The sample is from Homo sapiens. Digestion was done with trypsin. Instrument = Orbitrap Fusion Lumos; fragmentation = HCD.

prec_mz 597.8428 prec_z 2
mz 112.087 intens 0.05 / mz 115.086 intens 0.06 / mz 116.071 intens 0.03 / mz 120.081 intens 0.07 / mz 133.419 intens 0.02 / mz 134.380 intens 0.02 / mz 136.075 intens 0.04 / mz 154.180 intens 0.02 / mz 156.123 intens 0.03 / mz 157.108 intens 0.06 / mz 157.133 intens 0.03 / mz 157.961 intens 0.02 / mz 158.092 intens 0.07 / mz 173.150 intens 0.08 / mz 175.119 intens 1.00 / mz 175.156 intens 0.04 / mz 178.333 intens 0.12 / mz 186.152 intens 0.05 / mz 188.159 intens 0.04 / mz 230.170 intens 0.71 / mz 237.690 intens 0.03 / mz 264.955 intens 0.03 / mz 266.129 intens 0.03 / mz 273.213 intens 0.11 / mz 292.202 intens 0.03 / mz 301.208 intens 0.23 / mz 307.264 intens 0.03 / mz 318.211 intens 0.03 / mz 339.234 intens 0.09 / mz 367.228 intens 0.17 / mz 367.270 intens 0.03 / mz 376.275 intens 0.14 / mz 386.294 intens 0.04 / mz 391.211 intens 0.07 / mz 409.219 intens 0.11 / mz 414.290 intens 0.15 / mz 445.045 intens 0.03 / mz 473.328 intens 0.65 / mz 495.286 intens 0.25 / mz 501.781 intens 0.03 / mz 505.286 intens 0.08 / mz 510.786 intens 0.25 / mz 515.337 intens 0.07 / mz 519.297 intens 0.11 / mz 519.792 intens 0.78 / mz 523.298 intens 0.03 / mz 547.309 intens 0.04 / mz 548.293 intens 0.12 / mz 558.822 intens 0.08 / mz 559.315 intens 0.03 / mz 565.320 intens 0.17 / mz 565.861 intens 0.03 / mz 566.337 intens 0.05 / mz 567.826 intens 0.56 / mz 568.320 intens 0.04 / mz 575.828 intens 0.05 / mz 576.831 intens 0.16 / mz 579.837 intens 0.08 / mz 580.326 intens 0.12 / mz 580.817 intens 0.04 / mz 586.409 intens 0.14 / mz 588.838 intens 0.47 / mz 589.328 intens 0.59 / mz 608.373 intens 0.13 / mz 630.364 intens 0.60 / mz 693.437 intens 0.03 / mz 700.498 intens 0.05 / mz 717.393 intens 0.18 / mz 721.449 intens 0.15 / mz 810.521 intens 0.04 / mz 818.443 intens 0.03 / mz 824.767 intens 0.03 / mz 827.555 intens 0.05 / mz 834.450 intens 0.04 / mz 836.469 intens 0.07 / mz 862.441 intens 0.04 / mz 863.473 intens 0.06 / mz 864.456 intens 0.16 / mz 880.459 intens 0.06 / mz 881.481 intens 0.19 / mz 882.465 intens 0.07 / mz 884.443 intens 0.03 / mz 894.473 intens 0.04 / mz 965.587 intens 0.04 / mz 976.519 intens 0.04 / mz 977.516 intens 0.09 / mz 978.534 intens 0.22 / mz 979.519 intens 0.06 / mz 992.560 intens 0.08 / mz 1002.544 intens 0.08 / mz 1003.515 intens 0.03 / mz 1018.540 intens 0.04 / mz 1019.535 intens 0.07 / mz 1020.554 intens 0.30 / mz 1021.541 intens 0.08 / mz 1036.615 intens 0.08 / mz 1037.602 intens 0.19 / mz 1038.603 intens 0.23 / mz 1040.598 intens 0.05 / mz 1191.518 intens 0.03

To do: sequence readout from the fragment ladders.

Precursor m/z 597.8428 at 2+ works out to 1193.671 Da neutral mass.

y-ion series, C-terminus onward, starting at 19.018 (water plus a proton):
y1 175.119: +156.101 = R
y ion 565.320: +390.201 = a gap, left open
y ion 894.473: +329.153 = a gap, left open
Last y ion to whole peptide (MH+): 300.21 = A with the terminal +229.16

The b ions, taken from the N-terminus, build up from a proton (1.007):
b1 301.208: +300.201 = A with the terminal +229.16
b2 414.290: +113.082 = L/I
b3 515.337: +101.047 = T
b4 630.364: +115.027 = D
b5 717.393: +87.029 = S
b6 864.456: +147.063 = F
b7 1020.554: +156.098 = R
Remaining mass between the last b ion and MH+ - H2O: 156.11 = R

Matched peptide: [+229.1629]-ALTDSFRR. Calculated mass: 1193.672 Da. The ladders do not distinguish L from I.

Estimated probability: 99%
Assigned peaks:
- 112.087: Imm-R-NH3
- 120.081: Imm-F
- 157.108: y1-H2O
- 158.092: y1-NH3
- 175.119: y1
- 230.170: cleaved tag
- 273.213: a1
- 301.208: b1
- 386.294: a2
- 414.290: b2
- 501.781: b7-H2O^2
- 510.786: b7^2
- 515.337: b3
- 547.309: y4-H2O
- 548.293: y4-NH3
- 565.320: y4
- 588.838: prec-H2O^2
- 589.328: prec-NH3^2
- 630.364: b4
- 717.393: b5
- 836.469: a6
- 864.456: b6
- 894.473: y7
- 1002.544: b7-H2O
- 1020.554: b7